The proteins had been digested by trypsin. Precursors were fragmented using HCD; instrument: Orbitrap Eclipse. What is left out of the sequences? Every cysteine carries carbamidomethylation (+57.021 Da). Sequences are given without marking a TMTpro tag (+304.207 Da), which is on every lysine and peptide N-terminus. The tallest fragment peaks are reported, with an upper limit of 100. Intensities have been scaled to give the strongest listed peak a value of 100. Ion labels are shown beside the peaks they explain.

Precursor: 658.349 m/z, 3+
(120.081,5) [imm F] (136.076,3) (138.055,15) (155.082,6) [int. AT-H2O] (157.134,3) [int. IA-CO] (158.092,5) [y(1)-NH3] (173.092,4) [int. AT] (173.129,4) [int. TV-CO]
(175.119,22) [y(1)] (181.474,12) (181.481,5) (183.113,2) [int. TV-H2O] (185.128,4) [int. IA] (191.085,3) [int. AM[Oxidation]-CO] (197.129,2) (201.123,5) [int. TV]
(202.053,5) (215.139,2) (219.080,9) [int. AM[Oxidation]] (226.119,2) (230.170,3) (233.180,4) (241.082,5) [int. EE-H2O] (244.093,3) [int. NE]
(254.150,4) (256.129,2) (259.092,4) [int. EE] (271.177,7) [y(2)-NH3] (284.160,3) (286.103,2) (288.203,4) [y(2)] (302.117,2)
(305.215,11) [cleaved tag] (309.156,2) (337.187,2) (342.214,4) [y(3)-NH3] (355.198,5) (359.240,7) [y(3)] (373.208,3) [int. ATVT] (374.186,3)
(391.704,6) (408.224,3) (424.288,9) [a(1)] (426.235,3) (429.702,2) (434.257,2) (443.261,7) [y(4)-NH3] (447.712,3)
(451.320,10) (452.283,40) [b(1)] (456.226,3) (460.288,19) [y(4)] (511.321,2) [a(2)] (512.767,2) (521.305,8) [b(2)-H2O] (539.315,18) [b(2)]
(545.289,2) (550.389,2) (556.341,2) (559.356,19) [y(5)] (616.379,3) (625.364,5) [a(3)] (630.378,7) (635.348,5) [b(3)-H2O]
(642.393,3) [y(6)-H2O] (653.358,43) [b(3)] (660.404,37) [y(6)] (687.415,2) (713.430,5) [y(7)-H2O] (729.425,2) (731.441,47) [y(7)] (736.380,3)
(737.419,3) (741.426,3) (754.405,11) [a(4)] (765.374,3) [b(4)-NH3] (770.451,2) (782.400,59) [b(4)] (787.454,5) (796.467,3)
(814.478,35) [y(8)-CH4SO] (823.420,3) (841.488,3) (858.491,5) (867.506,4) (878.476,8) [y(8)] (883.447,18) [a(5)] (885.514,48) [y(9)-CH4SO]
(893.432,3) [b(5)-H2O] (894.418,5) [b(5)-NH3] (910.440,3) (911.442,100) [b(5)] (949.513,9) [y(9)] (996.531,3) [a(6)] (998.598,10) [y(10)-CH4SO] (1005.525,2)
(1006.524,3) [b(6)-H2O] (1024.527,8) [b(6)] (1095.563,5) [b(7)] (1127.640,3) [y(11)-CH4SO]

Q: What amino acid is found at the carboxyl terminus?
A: R = arginine.

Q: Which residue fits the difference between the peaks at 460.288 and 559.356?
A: The gap comes to 99.068. The residue that fits is valine (V), residue mass 99.068.

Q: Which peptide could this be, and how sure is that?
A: FSNEEIAM[Oxidation]ATVTALR
P(correct): 99%

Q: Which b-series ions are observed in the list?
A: b1, b2, b3, b4, b5, b6 and b7.

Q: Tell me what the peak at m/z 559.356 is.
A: What appears at m/z 559.356 is y(5), namely the last 5 residues (VTALR), charge 1+.

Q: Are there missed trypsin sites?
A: None present.

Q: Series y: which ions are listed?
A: y1, y2, y3, y4, y5, y6, y7, y8 and y9.